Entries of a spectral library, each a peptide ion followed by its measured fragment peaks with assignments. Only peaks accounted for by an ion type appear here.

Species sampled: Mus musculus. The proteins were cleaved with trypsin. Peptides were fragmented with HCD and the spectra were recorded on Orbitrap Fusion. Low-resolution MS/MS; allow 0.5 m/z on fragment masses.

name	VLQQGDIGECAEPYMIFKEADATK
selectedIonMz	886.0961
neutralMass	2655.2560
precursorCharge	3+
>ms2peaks
129.13(29%) y1-H2O
136.14(27%) Imm-Y
185.15(36%) a2
213.18(21%) b2
301.16(11%) y3-H2O
319.23(14%) y3
341.23(25%) b3
472.26(16%) y12+++
505.28(12%) y5
577.41(10%) y10++
641.33(10%) b6
707.60(63%) y12++
762.55(20%) y7
859.14(27%) y15++
909.47(37%) y8
910.46(23%) y8 isotope
952.11(100%) y17++
1008.77(35%) y18++
1022.63(22%) y9
1094.77(71%) y20++
1158.83(38%) y21++
1222.76(9%) y22++
1316.65(7%) y11
1413.78(35%) y12
1414.73(20%) y12 isotope
Conf.: 99%

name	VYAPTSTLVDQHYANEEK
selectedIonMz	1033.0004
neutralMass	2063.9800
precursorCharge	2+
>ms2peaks
129.18(7%) y1-H2O
136.07(7%) Imm-Y
147.12(4%) y1
235.14(17%) a2
258.10(5%) y2-H2O
263.09(28%) b2
276.15(9%) y2
334.17(9%) b3
387.18(6%) y3-H2O
405.17(3%) y3
519.20(9%) y4
558.28(5%) y9-H2O++
590.29(8%) y5
753.34(12%) y6
754.38(6%) y6 isotope
767.66(9%) y13++
857.70(15%) y15-H2O++
866.69(100%) y15++
890.46(9%) y7
902.16(48%) y16++
983.85(12%) y17++
1018.51(12%) y8
1133.51(23%) y9
1134.51(18%) y9 isotope
1214.58(5%) y10-H2O
1215.54(5%) y10-NH3
1232.60(20%) y10
1233.54(12%) y10 isotope
1345.66(10%) y11
1346.59(5%) y11 isotope
1446.81(3%) y12
1516.69(1%) y13-NH3
1731.81(2%) y15
1732.85(1%) y15 isotope
Conf.: 99%

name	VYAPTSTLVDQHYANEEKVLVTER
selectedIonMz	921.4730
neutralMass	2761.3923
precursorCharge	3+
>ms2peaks
136.09(18%) Imm-Y
175.11(9%) y1
235.15(36%) a2
263.10(41%) b2
286.10(6%) y2-H2O
334.17(10%) b3
387.24(3%) y3-H2O
405.24(6%) y3
422.92(5%) y7++
504.22(8%) y4
617.40(8%) y5
778.32(10%) y20+++
794.51(11%) y13++
810.70(90%) y21+++
834.40(66%) y22+++
858.58(16%) y14++
916.13(38%) y15++
965.65(29%) y16++
1021.85(10%) y17++
1072.78(18%) y18++
1116.31(35%) y19++
1166.80(26%) y20++
1215.34(100%) y21++
1250.85(45%) y22++
1332.03(6%) y23++
Conf.: 99%

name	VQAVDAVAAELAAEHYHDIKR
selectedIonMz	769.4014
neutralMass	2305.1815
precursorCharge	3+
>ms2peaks
136.13(6%) Imm-Y
175.17(15%) y1
211.11(15%) b2-NH3
228.15(41%) b2
286.18(10%) y2-NH3
299.18(33%) b3
303.21(6%) y2
416.28(9%) y3
531.42(6%) y4
584.46(5%) b6
668.54(9%) y5
669.41(5%) y5 isotope
676.73(13%) y11++
776.76(11%) y13++
812.68(34%) y14++
897.72(34%) y16++
955.25(59%) y17++
968.47(8%) y7
1004.75(39%) y18++
1040.34(100%) y19++
1121.56(5%) b12-NH3
1168.57(9%) y9
1169.53(8%) y9 isotope
1239.64(10%) y10
1240.67(7%) y10 isotope
1352.75(3%) y11
Conf.: 99%

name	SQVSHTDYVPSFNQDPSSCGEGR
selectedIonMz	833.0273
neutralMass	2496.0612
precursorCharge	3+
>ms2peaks
136.07(10%) Imm-Y
175.12(10%) y1
216.08(13%) b2
232.12(7%) y2
396.81(18%) y8++
521.31(8%) y5
640.39(13%) b6
695.14(16%) y7
740.91(34%) y14++
792.34(100%) y8
793.40(28%) y8 isotope
827.16(39%) prec-H2O+++
907.29(28%) y9
918.46(36%) b8
999.45(16%) b9-H2O
1017.60(76%) b9
1018.53(29%) b9 isotope
1035.40(14%) y10
1183.64(6%) b11-H2O
1201.60(7%) b11
1348.47(4%) b12
Conf.: 99%